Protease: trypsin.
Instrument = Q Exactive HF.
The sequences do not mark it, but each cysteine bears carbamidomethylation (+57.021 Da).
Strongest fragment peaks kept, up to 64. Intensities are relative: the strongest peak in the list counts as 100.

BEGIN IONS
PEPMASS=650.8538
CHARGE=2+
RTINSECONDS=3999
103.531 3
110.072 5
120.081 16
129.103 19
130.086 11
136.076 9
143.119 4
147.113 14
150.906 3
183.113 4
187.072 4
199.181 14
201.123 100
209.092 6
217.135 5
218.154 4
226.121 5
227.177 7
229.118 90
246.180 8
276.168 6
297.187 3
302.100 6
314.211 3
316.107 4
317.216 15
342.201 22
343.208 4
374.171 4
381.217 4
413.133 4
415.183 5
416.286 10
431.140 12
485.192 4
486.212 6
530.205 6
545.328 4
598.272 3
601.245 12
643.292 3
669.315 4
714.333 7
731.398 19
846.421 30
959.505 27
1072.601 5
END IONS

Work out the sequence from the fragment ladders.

Precursor m/z = 650.8538, charge = 2+, neutral mass = 1299.693 Da.

y series read C-terminus first; origin at water plus a proton (19.018):
y1 147.113: +128.095 = K
y2 246.180: +99.067 = V
y3 317.216: +71.036 = A
y4 416.286: +99.070 = V
y5 545.328: +129.042 = E
y(n) 731.398: +186.070 = a gap (could be W, or A + D, or E + G, in either order)
y(n) 846.421: +115.023 = D
y(n) 959.505: +113.084 = L/I
y(n) 1072.601: +113.096 = L/I
Mass difference, last y ion to MH+: 228.10 = a gap (could be D + L/I, or E + V, or M + P, or N + N, in either order)

Reading from the N-terminal end, the b series starts at a proton (1.007):
b2 229.118: +228.111 = a gap (could be D + L/I, or E + V, or M + P, in either order)
b3 342.201: +113.083 = L/I

Partial sequence: (228.111 Da)LLD(186.070 Da)EVAVK. Mass does not tell L from I, so L stands for either.

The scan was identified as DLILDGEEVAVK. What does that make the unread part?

228.111: DL, 228.111 by calculation
186.070: GE, 186.064 by calculation
Peptide mass: 1299.692 Da (calculated).

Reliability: almost certain, 99%
Annotation: 201.123 a2; 229.118 b2; 846.421 y8; 959.505 y9; 342.201 b3; 731.398 y7; 129.103 y1-H2O; 317.216 y3; 147.113 y1; 199.181 internal-LI-CO; 431.140 internal-DGEE; 130.086 y1-NH3; 416.286 y4; 246.180 y2; 227.177 internal-LI; 302.100 internal-DGE; 1072.601 y10; 415.183 internal-LDGE; 545.328 y5; 187.072 internal-GE; 314.211 a3